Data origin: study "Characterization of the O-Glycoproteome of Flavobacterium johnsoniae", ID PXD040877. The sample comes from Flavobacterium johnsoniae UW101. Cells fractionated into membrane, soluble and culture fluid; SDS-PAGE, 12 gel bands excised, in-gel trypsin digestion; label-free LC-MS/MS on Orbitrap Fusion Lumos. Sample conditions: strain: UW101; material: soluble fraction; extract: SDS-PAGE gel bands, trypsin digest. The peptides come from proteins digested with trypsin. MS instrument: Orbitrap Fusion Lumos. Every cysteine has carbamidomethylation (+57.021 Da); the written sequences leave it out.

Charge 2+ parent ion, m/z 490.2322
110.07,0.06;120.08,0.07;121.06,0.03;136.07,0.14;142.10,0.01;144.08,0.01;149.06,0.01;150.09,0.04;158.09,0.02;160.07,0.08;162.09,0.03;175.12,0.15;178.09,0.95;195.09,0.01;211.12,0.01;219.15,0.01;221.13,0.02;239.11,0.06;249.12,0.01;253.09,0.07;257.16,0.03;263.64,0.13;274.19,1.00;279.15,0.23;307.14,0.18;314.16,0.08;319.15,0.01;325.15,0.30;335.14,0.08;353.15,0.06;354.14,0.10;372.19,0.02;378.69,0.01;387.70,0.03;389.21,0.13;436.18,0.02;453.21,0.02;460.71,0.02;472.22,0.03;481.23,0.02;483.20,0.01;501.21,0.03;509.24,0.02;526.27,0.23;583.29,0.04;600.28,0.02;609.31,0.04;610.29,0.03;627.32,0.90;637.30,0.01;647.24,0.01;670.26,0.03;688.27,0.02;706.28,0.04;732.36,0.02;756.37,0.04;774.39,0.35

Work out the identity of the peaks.
y1 +R	175.12
y2 +V	274.19
y3 +D	389.21
y4 +H	526.27
y4^2	263.64
y5 +T	627.32
y5^2	314.16
y6 +F	774.39
y6^2	387.70
b2 +(ac)-YF	353.15
b5 +THD	706.28
y1-NH3	158.09
y2-NH3	257.16
y3-NH3	372.19
y4-NH3	509.24
y5-H2O	609.31
y5-NH3	610.29
y6-H2O	756.37
y6-H2O^2	378.69
b2-H2O	335.14
b3-H2O	436.18
b5-H2O	688.27
a1	178.09
a2	325.15
p-H2O^2	481.23
int. TH-CO	211.12
int. FT-CO	221.13
int. TH	239.11
int. FT	249.12
int. HD	253.09
int. THD	354.14
int. THDV	453.21
int. FTHD	501.21
H immonium	110.07
F immonium	120.08
Y immonium	136.07

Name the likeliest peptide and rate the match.
(ac)-YFTHDVR
Confidence in the match: probable

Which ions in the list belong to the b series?
b2 and b5.

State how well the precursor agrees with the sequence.
Taking 490.2352 as the calculated m/z, the error equals -6.2 ppm.